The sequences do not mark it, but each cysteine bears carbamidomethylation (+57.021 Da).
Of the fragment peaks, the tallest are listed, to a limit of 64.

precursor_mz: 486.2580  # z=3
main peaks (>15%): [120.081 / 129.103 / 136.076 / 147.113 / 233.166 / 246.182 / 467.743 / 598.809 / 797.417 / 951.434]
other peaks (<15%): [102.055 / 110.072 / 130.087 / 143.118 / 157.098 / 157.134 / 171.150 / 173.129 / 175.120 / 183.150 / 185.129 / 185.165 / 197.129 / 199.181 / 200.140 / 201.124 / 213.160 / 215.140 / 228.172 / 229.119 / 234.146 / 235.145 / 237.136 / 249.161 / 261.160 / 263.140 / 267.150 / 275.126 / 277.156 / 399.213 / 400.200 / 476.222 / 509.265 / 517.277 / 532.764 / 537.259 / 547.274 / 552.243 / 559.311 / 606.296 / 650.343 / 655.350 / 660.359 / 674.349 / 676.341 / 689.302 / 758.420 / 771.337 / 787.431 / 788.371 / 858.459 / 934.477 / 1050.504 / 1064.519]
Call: FLYVHHLGEDVK [0.99]
Mods: none; Monoisotopic mass: 1455.7510 Da; Precursor mass error: +0.8 ppm; Explained intensity: 77%
Interpreted peaks: {"y1 +K": 147.113, "y2 +V": 246.182, "y5 +GED": 547.274, "y8 +HHL": 934.477, "y8²⁺": 467.743, "y9²⁺ +V": 517.277, "y10²⁺ +Y": 598.809, "y11²⁺ +L": 655.350, "b2 +FL": 261.160, "b5 +YVH": 660.359, "b6 +H": 797.417, "b6²⁺": 399.213, "b10²⁺": 606.296, "y1-H2O": 129.103, "y1-NH3": 130.087, "y2-H2O": 228.172, "a2": 233.166, "int YV-CO": 235.145, "int VH": 237.136, "int LY-CO": 249.161, "int YV": 263.140, "int HH": 275.126, "int LY": 277.156, "int YVH": 400.200, "int YVHH": 537.259, "immonium E": 102.055, "immonium H": 110.072, "immonium F": 120.081, "immonium Y": 136.076}

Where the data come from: Experimental condition: organism: mouse cecal microbiota; treatment: 100% U-13C glucose labelling; medium: deoxygenated M9 medium with 0.3 g/L sodium thioglycolate; setting: anaerobic incubation. The digestion used trypsin. Peptides were fragmented with HCD and the spectra were recorded on Orbitrap Fusion Lumos.